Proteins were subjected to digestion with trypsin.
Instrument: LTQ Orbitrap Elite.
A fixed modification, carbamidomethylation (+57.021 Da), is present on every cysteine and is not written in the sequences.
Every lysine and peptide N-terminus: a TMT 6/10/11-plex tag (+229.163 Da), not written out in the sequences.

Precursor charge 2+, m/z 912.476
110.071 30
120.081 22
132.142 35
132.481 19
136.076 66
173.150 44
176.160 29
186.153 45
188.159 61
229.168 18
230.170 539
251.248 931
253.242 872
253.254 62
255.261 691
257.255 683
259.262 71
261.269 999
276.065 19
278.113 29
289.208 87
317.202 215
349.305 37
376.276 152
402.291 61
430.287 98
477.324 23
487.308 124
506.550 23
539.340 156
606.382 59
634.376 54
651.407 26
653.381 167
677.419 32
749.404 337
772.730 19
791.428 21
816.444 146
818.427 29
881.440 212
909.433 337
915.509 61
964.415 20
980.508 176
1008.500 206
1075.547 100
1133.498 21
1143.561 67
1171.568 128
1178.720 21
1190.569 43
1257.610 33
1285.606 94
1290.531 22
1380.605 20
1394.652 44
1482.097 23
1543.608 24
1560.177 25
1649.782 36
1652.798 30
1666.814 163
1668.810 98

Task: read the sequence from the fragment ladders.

For the precursor at m/z 912.476 in charge state 2+, the neutral mass is 1822.937 Da.

y ladder from the C-terminus, baseline water + proton = 19.018:
y1 376.276: +357.258 = K(+229.16)
y2 539.340: +163.064 = Y
y3 653.381: +114.041 = N
y4 816.444: +163.063 = Y
y5 915.509: +99.065 = V
y6 1075.547: +160.038 = C(+57.02)
y7 1190.569: +115.022 = D
y9 1394.652: +204.083 = a gap (could be F + G, in either order)
From the end of the y ladder to the whole peptide (MH+): 429.29 = a gap (could be L/I + S, or T + V, after taking off the terminal +229.16, in either order)

b ladder as read from the N-terminus, with a proton (1.007) as the base:
b1 317.202: +316.195 = S with the terminal +229.16
b2 430.287: +113.085 = L/I
b3 487.308: +57.021 = G
b4 634.376: +147.068 = F
b5 749.404: +115.028 = D
b6 909.433: +160.029 = C(+57.02)
b7 1008.500: +99.067 = V
b8 1171.568: +163.068 = Y
b9 1285.606: +114.038 = N
From the last b ion up to MH+ less water: 520.33 = a gap (could be K(+229.16) + Y, in either order)

The peptide SLGFDCVYNYK is the match, with a theoretical mass of 1822.933 Da. The masses do not tell L from I, so that choice is not read from the ladders.

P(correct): 0.99
Labelled peaks: 120.081 -> F immonium; 136.076 -> Y immonium; 230.170 -> whole tag; 289.208 -> a(1); 317.202 -> b(1); 376.276 -> y(1); 402.291 -> a(2); 430.287 -> b(2); 487.308 -> b(3); 539.340 -> y(2); 606.382 -> a(4); 634.376 -> b(4); 653.381 -> y(3); 749.404 -> b(5); 816.444 -> y(4); 881.440 -> a(6); 909.433 -> b(6); 915.509 -> y(5); 980.508 -> a(7); 1008.500 -> b(7); 1075.547 -> y(6); 1171.568 -> b(8); 1190.569 -> y(7); 1257.610 -> a(9); 1285.606 -> b(9); 1394.652 -> y(9)